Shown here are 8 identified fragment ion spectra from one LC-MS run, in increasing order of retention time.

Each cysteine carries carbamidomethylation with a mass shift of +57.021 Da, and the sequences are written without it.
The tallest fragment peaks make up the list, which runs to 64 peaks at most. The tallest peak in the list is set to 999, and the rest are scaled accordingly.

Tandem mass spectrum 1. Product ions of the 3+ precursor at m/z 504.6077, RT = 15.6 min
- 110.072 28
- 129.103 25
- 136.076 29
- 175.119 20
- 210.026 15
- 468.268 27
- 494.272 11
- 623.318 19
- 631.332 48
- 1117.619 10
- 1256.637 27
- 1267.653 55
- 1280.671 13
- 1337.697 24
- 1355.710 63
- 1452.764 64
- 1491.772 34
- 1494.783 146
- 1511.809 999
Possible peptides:
1. RVVSQYREVYGR 90%
PTMs: none | Chemical formula: C66H106N22O19 | Calculated mass: 1510.8005 Da | Precursor mass error: +0.5 ppm | Precursor neutral mass: 1510.801 Da | Order not shown by the fragments: V3-R7
Marked peaks:
- 110.072 28 (unassigned)
- 129.103 25 (unassigned)
- 136.076 29 (immonium Y)
- 175.119 20 (y1)
- 210.026 15 (unassigned)
- 468.268 27 (unassigned)
- 494.272 11 (y4)
- 623.318 19 (y5)
- 631.332 48 (unassigned)
- 1117.619 10 (b9)
- 1256.637 27 (y10)
- 1267.653 55 (unassigned)
- 1280.671 13 (b10)
- 1337.697 24 (b11)
- 1355.710 63 (y11)
- 1452.764 64 (unassigned)
- 1491.772 34 (unassigned)
- 1494.783 146 (unassigned)
- 1511.809 999 (p)

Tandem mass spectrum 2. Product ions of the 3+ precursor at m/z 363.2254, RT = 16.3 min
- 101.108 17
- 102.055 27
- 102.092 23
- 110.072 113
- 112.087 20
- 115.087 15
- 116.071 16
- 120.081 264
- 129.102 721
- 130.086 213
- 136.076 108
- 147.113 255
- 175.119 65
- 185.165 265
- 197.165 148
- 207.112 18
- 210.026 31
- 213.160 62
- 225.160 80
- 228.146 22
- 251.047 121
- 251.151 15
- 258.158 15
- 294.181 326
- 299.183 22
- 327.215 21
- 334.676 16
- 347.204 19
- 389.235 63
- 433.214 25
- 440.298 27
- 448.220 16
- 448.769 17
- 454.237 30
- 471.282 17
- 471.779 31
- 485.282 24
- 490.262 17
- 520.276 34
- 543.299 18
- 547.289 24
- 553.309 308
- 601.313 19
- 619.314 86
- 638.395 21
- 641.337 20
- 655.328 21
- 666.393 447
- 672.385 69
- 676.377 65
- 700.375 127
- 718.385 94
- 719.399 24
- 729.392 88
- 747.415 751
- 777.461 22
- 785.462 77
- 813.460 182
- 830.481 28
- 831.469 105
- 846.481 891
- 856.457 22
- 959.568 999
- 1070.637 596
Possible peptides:
1. KLVARPEFK 99%
PTMs: none | Chemical formula: C51H86N14O12 | Calculated mass: 1086.6550 Da | Precursor mass error: -0.5 ppm | Precursor neutral mass: 1086.654 Da | Order not shown by the fragments: P6-E7
Marked peaks:
- 101.108 17 (a1)
- 102.055 27 (immonium E)
- 102.092 23 (unassigned)
- 110.072 113 (unassigned)
- 112.087 20 (immonium R-NH3)
- 115.087 15 (unassigned)
- 116.071 16 (unassigned)
- 120.081 264 (immonium F)
- 129.102 721 (y1-H2O)
- 130.086 213 (y1-NH3)
- 136.076 108 (unassigned)
- 147.113 255 (y1)
- 175.119 65 (unassigned)
- 185.165 265 (internal-LV-CO)
- 197.165 148 (unassigned)
- 207.112 18 (unassigned)
- 210.026 31 (unassigned)
- 213.160 62 (internal-LV)
- 225.160 80 (b2-NH3)
- 228.146 22 (internal-AR)
- 251.047 121 (unassigned)
- 251.151 15 (unassigned)
- 258.158 15 (unassigned)
- 294.181 326 (y2)
- 299.183 22 (unassigned)
- 327.215 21 (internal-VAR)
- 334.676 16 (unassigned)
- 347.204 19 (unassigned)
- 389.235 63 (b7-NH3++)
- 433.214 25 (unassigned)
- 440.298 27 (internal-LVAR)
- 448.220 16 (unassigned)
- 448.769 17 (unassigned)
- 454.237 30 (internal-ARPE)
- 471.282 17 (b8++)
- 471.779 31 (y8-NH3++)
- 485.282 24 (unassigned)
- 490.262 17 (unassigned)
- 520.276 34 (y4)
- 543.299 18 (unassigned)
- 547.289 24 (unassigned)
- 553.309 308 (unassigned)
- 601.313 19 (unassigned)
- 619.314 86 (unassigned)
- 638.395 21 (unassigned)
- 641.337 20 (unassigned)
- 655.328 21 (unassigned)
- 666.393 447 (unassigned)
- 672.385 69 (unassigned)
- 676.377 65 (y5)
- 700.375 127 (unassigned)
- 718.385 94 (unassigned)
- 719.399 24 (unassigned)
- 729.392 88 (unassigned)
- 747.415 751 (y6)
- 777.461 22 (b7-NH3)
- 785.462 77 (unassigned)
- 813.460 182 (unassigned)
- 830.481 28 (unassigned)
- 831.469 105 (unassigned)
- 846.481 891 (y7)
- 856.457 22 (unassigned)
- 959.568 999 (y8)
- 1070.637 596 (unassigned)

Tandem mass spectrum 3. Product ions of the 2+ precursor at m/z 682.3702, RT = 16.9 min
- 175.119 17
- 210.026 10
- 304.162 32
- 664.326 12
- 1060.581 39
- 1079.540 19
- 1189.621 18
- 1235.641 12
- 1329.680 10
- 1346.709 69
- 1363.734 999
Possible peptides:
1. KRQELYLEER 90%
PTMs: none | Chemical formula: C59H98N18O19 | Calculated mass: 1362.7256 Da | Precursor mass error: +0.2 ppm | Precursor neutral mass: 1362.726 Da | Order not shown by the fragments: Q3-E8
Marked peaks:
- 175.119 17 (y1)
- 210.026 10 (unassigned)
- 304.162 32 (y2)
- 664.326 12 (unassigned)
- 1060.581 39 (b8)
- 1079.540 19 (y8)
- 1189.621 18 (b9)
- 1235.641 12 (y9)
- 1329.680 10 (unassigned)
- 1346.709 69 (unassigned)
- 1363.734 999 (p)

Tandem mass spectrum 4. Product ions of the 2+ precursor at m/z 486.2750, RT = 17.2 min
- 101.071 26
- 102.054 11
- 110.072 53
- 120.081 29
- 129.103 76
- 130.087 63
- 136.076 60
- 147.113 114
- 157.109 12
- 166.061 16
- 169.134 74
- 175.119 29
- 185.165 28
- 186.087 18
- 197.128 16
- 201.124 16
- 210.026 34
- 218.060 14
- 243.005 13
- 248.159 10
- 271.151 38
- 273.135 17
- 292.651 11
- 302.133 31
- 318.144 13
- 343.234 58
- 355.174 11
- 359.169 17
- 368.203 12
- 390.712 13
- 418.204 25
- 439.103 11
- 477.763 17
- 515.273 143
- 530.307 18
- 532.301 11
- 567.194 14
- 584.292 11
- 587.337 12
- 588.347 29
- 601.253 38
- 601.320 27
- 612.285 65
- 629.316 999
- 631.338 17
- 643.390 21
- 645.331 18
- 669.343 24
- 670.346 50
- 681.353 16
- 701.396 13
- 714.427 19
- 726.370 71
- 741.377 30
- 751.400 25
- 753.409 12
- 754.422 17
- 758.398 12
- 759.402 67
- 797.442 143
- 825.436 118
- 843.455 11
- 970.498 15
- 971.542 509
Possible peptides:
1. RNPFNPVK 99%
PTMs: none | Chemical formula: C44H70N14O11 | Calculated mass: 970.5348 Da | Precursor mass error: +0.6 ppm | Precursor neutral mass: 970.535 Da | Order not shown by the fragments: R1-N2
Marked peaks:
- 101.071 26 (unassigned)
- 102.054 11 (unassigned)
- 110.072 53 (unassigned)
- 120.081 29 (immonium F)
- 129.103 76 (y1-H2O)
- 130.087 63 (y1-NH3)
- 136.076 60 (unassigned)
- 147.113 114 (y1)
- 157.109 12 (unassigned)
- 166.061 16 (unassigned)
- 169.134 74 (internal-PV-CO)
- 175.119 29 (unassigned)
- 185.165 28 (unassigned)
- 186.087 18 (unassigned)
- 197.128 16 (internal-PV)
- 201.124 16 (unassigned)
- 210.026 34 (unassigned)
- 218.060 14 (unassigned)
- 243.005 13 (unassigned)
- 248.159 10 (unassigned)
- 271.151 38 (b2)
- 273.135 17 (unassigned)
- 292.651 11 (unassigned)
- 302.133 31 (unassigned)
- 318.144 13 (unassigned)
- 343.234 58 (y3)
- 355.174 11 (b6-NH3++)
- 359.169 17 (internal-NPF)
- 368.203 12 (b3)
- 390.712 13 (unassigned)
- 418.204 25 (unassigned)
- 439.103 11 (unassigned)
- 477.763 17 (p-NH3++)
- 515.273 143 (b4)
- 530.307 18 (unassigned)
- 532.301 11 (unassigned)
- 567.194 14 (unassigned)
- 584.292 11 (unassigned)
- 587.337 12 (unassigned)
- 588.347 29 (unassigned)
- 601.253 38 (unassigned)
- 601.320 27 (a5)
- 612.285 65 (b5-NH3)
- 629.316 999 (b5)
- 631.338 17 (unassigned)
- 643.390 21 (unassigned)
- 645.331 18 (unassigned)
- 669.343 24 (unassigned)
- 670.346 50 (unassigned)
- 681.353 16 (unassigned)
- 701.396 13 (y6)
- 714.427 19 (unassigned)
- 726.370 71 (b6)
- 741.377 30 (unassigned)
- 751.400 25 (unassigned)
- 753.409 12 (unassigned)
- 754.422 17 (unassigned)
- 758.398 12 (unassigned)
- 759.402 67 (unassigned)
- 797.442 143 (a7)
- 825.436 118 (b7)
- 843.455 11 (unassigned)
- 970.498 15 (unassigned)
- 971.542 509 (p)

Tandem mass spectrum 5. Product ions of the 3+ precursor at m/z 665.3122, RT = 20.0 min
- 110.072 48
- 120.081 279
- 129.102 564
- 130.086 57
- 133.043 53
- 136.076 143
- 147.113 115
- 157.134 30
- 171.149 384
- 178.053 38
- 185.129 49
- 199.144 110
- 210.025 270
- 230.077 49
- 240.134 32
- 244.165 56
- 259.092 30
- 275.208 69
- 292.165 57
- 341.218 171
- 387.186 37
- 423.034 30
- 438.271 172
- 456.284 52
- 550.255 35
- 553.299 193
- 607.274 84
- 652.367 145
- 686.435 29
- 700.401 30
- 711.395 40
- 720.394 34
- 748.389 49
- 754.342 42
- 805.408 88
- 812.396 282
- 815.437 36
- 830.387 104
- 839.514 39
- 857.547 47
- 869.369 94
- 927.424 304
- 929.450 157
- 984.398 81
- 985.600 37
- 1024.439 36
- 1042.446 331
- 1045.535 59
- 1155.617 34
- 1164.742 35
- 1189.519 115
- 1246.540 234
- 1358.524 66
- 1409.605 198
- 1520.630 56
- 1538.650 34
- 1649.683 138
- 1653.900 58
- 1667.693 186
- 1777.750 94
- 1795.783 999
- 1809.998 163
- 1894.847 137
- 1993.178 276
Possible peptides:
1. VVKEEYGFDDCVDYKK 99%
PTMs: only the fixed ones | Chemical formula: C89H132N20O30S | Calculated mass: 1992.9139 Da | Precursor mass error: +0.4 ppm | Precursor neutral mass: 1992.915 Da | Order not shown by the fragments: none
Marked peaks:
- 110.072 48 (unassigned)
- 120.081 279 (immonium F)
- 129.102 564 (y1-H2O)
- 130.086 57 (y1-NH3)
- 133.043 53 (immonium C(cam))
- 136.076 143 (immonium Y)
- 147.113 115 (y1)
- 157.134 30 (unassigned)
- 171.149 384 (a2)
- 178.053 38 (unassigned)
- 185.129 49 (unassigned)
- 199.144 110 (b2)
- 210.025 270 (unassigned)
- 230.077 49 (unassigned)
- 240.134 32 (unassigned)
- 244.165 56 (unassigned)
- 259.092 30 (internal-EE)
- 275.208 69 (y2)
- 292.165 57 (internal-YK)
- 341.218 171 (unassigned)
- 387.186 37 (internal-KEE)
- 423.034 30 (unassigned)
- 438.271 172 (y3)
- 456.284 52 (b4)
- 550.255 35 (unassigned)
- 553.299 193 (y4)
- 607.274 84 (unassigned)
- 652.367 145 (y5)
- 686.435 29 (unassigned)
- 700.401 30 (unassigned)
- 711.395 40 (unassigned)
- 720.394 34 (a6)
- 748.389 49 (b6)
- 754.342 42 (unassigned)
- 805.408 88 (b7)
- 812.396 282 (y6)
- 815.437 36 (unassigned)
- 830.387 104 (unassigned)
- 839.514 39 (unassigned)
- 857.547 47 (unassigned)
- 869.369 94 (unassigned)
- 927.424 304 (y7)
- 929.450 157 (unassigned)
- 984.398 81 (unassigned)
- 985.600 37 (unassigned)
- 1024.439 36 (y8-H2O)
- 1042.446 331 (y8)
- 1045.535 59 (unassigned)
- 1155.617 34 (unassigned)
- 1164.742 35 (unassigned)
- 1189.519 115 (y9)
- 1246.540 234 (y10)
- 1358.524 66 (unassigned)
- 1409.605 198 (y11)
- 1520.630 56 (y12-H2O)
- 1538.650 34 (y12)
- 1649.683 138 (y13-H2O)
- 1653.900 58 (unassigned)
- 1667.693 186 (y13)
- 1777.750 94 (unassigned)
- 1795.783 999 (y14)
- 1809.998 163 (unassigned)
- 1894.847 137 (y15)
- 1993.178 276 (unassigned)
Another precursor seems to contribute: ALHQQHDVLLKEVAAPPK/3 at m/z 665.38, with 185.129 b2, 244.165 y2, 341.218 y3, 830.387 b7, 1164.742 y11, 1653.900 b15, 1809.998 y16

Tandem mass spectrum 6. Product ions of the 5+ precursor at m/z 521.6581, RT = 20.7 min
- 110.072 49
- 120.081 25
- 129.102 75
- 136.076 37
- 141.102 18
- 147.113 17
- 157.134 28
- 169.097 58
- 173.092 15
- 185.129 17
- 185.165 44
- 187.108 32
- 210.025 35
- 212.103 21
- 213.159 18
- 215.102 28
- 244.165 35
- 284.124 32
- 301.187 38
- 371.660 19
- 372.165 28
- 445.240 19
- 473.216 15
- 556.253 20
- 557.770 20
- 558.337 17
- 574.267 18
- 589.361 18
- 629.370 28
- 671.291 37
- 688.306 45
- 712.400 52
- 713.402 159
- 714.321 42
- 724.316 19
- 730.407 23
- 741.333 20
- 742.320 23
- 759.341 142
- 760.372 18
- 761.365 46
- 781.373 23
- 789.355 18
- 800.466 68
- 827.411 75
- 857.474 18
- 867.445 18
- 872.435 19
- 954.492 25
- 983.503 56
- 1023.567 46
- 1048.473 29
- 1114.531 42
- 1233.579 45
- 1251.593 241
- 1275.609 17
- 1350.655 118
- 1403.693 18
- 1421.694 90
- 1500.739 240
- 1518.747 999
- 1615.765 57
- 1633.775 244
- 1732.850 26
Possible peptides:
1. SFHTTNALVDPAVHCSHTAINSPK 99%
PTMs: only the fixed ones | Chemical formula: C112H174N34O36S | Calculated mass: 2603.2551 Da | Precursor mass error: -0.4 ppm | Precursor neutral mass: 2603.254 Da | Order not shown by the fragments: S1-H3, S16-H17, A19-I20, N21-S22
Marked peaks:
- 110.072 49 (immonium H)
- 120.081 25 (immonium F)
- 129.102 75 (y1-H2O)
- 136.076 37 (unassigned)
- 141.102 18 (internal-PA-CO)
- 147.113 17 (y1)
- 157.134 28 (internal-AL-CO)
- 169.097 58 (internal-PA)
- 173.092 15 (internal-TA)
- 185.129 17 (internal-AL)
- 185.165 44 (internal-LV-CO)
- 187.108 32 (internal-VD-CO)
- 210.025 35 (unassigned)
- 212.103 21 (unassigned)
- 213.159 18 (internal-LV)
- 215.102 28 (internal-VD)
- 244.165 35 (y2)
- 284.124 32 (internal-DPA)
- 301.187 38 (unassigned)
- 371.660 19 (b7-NH3++)
- 372.165 28 (b3)
- 445.240 19 (y4)
- 473.216 15 (b4)
- 556.253 20 (b5-H2O)
- 557.770 20 (y10++)
- 558.337 17 (unassigned)
- 574.267 18 (b5)
- 589.361 18 (unassigned)
- 629.370 28 (y6)
- 671.291 37 (unassigned)
- 688.306 45 (b6)
- 712.400 52 (y7-H2O)
- 713.402 159 (unassigned)
- 714.321 42 (unassigned)
- 724.316 19 (unassigned)
- 730.407 23 (y7)
- 741.333 20 (b7-H2O)
- 742.320 23 (b7-NH3)
- 759.341 142 (b7)
- 760.372 18 (unassigned)
- 761.365 46 (unassigned)
- 781.373 23 (unassigned)
- 789.355 18 (unassigned)
- 800.466 68 (unassigned)
- 827.411 75 (unassigned)
- 857.474 18 (unassigned)
- 867.445 18 (unassigned)
- 872.435 19 (b8)
- 954.492 25 (y9)
- 983.503 56 (unassigned)
- 1023.567 46 (unassigned)
- 1048.473 29 (unassigned)
- 1114.531 42 (y10)
- 1233.579 45 (y11-H2O)
- 1251.593 241 (y11)
- 1275.609 17 (unassigned)
- 1350.655 118 (y12)
- 1403.693 18 (y13-H2O)
- 1421.694 90 (y13)
- 1500.739 240 (y14-H2O)
- 1518.747 999 (y14)
- 1615.765 57 (y15-H2O)
- 1633.775 244 (y15)
- 1732.850 26 (y16)

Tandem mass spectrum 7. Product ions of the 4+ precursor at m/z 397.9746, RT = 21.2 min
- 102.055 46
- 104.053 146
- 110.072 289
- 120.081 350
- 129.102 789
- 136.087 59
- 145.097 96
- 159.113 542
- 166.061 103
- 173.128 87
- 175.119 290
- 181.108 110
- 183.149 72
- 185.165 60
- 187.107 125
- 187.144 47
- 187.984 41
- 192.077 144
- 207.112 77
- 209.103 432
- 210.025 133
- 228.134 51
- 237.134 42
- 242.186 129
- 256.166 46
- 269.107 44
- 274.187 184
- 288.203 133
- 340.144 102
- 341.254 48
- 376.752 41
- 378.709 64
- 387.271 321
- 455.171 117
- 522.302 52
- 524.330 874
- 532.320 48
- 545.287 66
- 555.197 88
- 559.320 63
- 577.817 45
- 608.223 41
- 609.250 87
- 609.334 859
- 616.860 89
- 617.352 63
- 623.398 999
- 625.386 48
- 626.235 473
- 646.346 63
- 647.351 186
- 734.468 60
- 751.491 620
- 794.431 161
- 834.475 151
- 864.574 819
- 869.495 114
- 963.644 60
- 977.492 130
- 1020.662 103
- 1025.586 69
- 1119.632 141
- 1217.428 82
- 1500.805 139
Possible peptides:
1. AHMDNGVLKVHLVR 99%
PTMs: none | Chemical formula: C69H117N23O18S | Calculated mass: 1587.8668 Da | Precursor mass error: +1.6 ppm | Precursor neutral mass: 1587.869 Da | Order not shown by the fragments: A1-H2
Marked peaks:
- 102.055 46 (unassigned)
- 104.053 146 (immonium M)
- 110.072 289 (immonium H)
- 120.081 350 (unassigned)
- 129.102 789 (unassigned)
- 136.087 59 (unassigned)
- 145.097 96 (unassigned)
- 159.113 542 (unassigned)
- 166.061 103 (unassigned)
- 173.128 87 (unassigned)
- 175.119 290 (y1)
- 181.108 110 (a2)
- 183.149 72 (unassigned)
- 185.165 60 (unassigned)
- 187.107 125 (unassigned)
- 187.144 47 (unassigned)
- 187.984 41 (unassigned)
- 192.077 144 (unassigned)
- 207.112 77 (unassigned)
- 209.103 432 (b2)
- 210.025 133 (unassigned)
- 228.134 51 (unassigned)
- 237.134 42 (internal-VH)
- 242.186 129 (internal-LK)
- 256.166 46 (unassigned)
- 269.107 44 (internal-HM)
- 274.187 184 (y2)
- 288.203 133 (unassigned)
- 340.144 102 (b3)
- 341.254 48 (internal-VLK)
- 376.752 41 (unassigned)
- 378.709 64 (unassigned)
- 387.271 321 (y3)
- 455.171 117 (b4)
- 522.302 52 (unassigned)
- 524.330 874 (y4)
- 532.320 48 (unassigned)
- 545.287 66 (unassigned)
- 555.197 88 (unassigned)
- 559.320 63 (unassigned)
- 577.817 45 (unassigned)
- 608.223 41 (b6-H2O)
- 609.250 87 (unassigned)
- 609.334 859 (unassigned)
- 616.860 89 (y11-NH3++)
- 617.352 63 (unassigned)
- 623.398 999 (y5)
- 625.386 48 (unassigned)
- 626.235 473 (b6)
- 646.346 63 (unassigned)
- 647.351 186 (unassigned)
- 734.468 60 (y6-NH3)
- 751.491 620 (y6)
- 794.431 161 (unassigned)
- 834.475 151 (unassigned)
- 864.574 819 (y7)
- 869.495 114 (unassigned)
- 963.644 60 (y8)
- 977.492 130 (unassigned)
- 1020.662 103 (y9)
- 1025.586 69 (unassigned)
- 1119.632 141 (unassigned)
- 1217.428 82 (unassigned)
- 1500.805 139 (y13-NH3)

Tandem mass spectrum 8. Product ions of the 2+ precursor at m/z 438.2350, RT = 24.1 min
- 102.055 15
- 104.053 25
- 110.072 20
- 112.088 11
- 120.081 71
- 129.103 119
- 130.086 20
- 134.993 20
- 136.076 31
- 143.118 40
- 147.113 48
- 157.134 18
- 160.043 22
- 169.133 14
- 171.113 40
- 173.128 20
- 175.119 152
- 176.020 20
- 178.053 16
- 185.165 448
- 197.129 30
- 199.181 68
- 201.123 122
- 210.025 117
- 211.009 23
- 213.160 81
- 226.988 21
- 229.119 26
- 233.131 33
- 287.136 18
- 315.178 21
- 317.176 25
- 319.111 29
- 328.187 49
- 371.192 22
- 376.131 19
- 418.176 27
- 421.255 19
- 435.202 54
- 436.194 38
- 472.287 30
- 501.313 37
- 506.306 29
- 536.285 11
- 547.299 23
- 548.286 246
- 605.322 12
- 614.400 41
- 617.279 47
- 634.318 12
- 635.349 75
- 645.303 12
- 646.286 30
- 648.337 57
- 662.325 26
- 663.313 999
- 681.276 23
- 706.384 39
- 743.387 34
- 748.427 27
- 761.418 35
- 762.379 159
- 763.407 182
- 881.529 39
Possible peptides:
1. LVDLMER 99%
PTMs: none | Chemical formula: C37H66N10O12S | Calculated mass: 874.4582 Da | Precursor mass error: -3.2 ppm | Precursor neutral mass: 874.455 Da | Order not shown by the fragments: M5-E6
Marked peaks:
- 102.055 15 (immonium E)
- 104.053 25 (immonium M)
- 110.072 20 (unassigned)
- 112.088 11 (immonium R-NH3)
- 120.081 71 (unassigned)
- 129.103 119 (unassigned)
- 130.086 20 (unassigned)
- 134.993 20 (unassigned)
- 136.076 31 (unassigned)
- 143.118 40 (unassigned)
- 147.113 48 (unassigned)
- 157.134 18 (unassigned)
- 160.043 22 (unassigned)
- 169.133 14 (unassigned)
- 171.113 40 (unassigned)
- 173.128 20 (unassigned)
- 175.119 152 (y1)
- 176.020 20 (unassigned)
- 178.053 16 (unassigned)
- 185.165 448 (a2)
- 197.129 30 (unassigned)
- 199.181 68 (unassigned)
- 201.123 122 (internal-DL-CO)
- 210.025 117 (unassigned)
- 211.009 23 (unassigned)
- 213.160 81 (b2)
- 226.988 21 (unassigned)
- 229.119 26 (internal-DL)
- 233.131 33 (unassigned)
- 287.136 18 (y2-NH3)
- 315.178 21 (unassigned)
- 317.176 25 (unassigned)
- 319.111 29 (unassigned)
- 328.187 49 (b3)
- 371.192 22 (unassigned)
- 376.131 19 (unassigned)
- 418.176 27 (y3-NH3)
- 421.255 19 (unassigned)
- 435.202 54 (y3)
- 436.194 38 (unassigned)
- 472.287 30 (unassigned)
- 501.313 37 (unassigned)
- 506.306 29 (unassigned)
- 536.285 11 (unassigned)
- 547.299 23 (unassigned)
- 548.286 246 (y4)
- 605.322 12 (unassigned)
- 614.400 41 (unassigned)
- 617.279 47 (unassigned)
- 634.318 12 (unassigned)
- 635.349 75 (unassigned)
- 645.303 12 (y5-H2O)
- 646.286 30 (y5-NH3)
- 648.337 57 (unassigned)
- 662.325 26 (unassigned)
- 663.313 999 (y5)
- 681.276 23 (unassigned)
- 706.384 39 (unassigned)
- 743.387 34 (unassigned)
- 748.427 27 (unassigned)
- 761.418 35 (unassigned)
- 762.379 159 (y6)
- 763.407 182 (unassigned)
- 881.529 39 (unassigned)

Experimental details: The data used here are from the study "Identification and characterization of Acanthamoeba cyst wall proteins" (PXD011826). The analysed material came from Acanthamoeba castellanii str. Neff. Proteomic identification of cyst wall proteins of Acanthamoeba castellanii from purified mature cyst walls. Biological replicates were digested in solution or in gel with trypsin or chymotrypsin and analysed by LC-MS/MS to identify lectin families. Cysts bead-beaten, cyst walls purified on Percoll gradient and membrane filtration, reduced, alkylated, trypsin or chymotrypsin digestion; C18 nanoUPLC, 2-40% ACN gradient 40 or 90 min, Q Exactive or Q Exactive HF, data-dependent. The sample: strain: Neff; material: purified mature cyst walls. The enzyme used for digestion was trypsin.